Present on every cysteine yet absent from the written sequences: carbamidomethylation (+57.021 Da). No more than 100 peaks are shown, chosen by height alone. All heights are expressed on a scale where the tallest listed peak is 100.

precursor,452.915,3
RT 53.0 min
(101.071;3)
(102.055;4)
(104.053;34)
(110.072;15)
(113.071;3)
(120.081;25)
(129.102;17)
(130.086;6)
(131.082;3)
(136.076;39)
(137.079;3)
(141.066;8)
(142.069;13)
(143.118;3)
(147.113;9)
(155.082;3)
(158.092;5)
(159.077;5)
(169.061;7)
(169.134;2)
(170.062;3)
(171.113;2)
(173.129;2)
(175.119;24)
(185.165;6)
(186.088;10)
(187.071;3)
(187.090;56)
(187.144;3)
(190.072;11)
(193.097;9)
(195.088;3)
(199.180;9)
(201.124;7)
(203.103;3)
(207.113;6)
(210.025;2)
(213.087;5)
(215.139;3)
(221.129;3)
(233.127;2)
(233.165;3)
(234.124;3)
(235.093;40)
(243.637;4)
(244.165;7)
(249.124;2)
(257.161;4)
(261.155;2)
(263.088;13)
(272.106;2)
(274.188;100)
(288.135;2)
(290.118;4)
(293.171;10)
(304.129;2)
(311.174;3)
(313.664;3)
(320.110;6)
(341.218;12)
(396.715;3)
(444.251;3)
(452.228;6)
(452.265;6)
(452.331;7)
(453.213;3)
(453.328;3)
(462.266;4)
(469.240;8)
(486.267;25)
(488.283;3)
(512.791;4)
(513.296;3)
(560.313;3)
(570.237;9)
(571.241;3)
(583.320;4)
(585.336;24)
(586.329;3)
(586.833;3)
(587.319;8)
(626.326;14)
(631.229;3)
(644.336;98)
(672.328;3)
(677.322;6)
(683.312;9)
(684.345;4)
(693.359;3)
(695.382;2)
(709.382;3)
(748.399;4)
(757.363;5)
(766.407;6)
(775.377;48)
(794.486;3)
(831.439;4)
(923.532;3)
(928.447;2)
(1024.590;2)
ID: ANFTEVRPTPPK
Est. probability: 90%
Molecular formula: C61H97N17O18
Share of listed intensity explained: 14%
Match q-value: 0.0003
Measured neutral mass: 1355.723 Da
Assignments:
120.081 imm F
129.102 y1-H2O
341.218 y3
186.088 b2
147.113 y1
169.061 b2-NH3
244.165 y2
130.086 y1-NH3
158.092 a2
462.266 y8^2
512.791 y9^2
102.055 imm E
513.296 y9^2 M+1
586.833 y10^2 M+1
586.329 y10^2
923.532 y8
794.486 y7
171.113 y3^2
1024.590 y9
261.155 y5-H2O^2

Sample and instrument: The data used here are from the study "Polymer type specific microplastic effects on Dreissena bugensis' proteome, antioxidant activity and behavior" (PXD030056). The sample originates from Dreissena rostriformis bugensis. Protease: trypsin. Instrument = Q Exactive HF-X.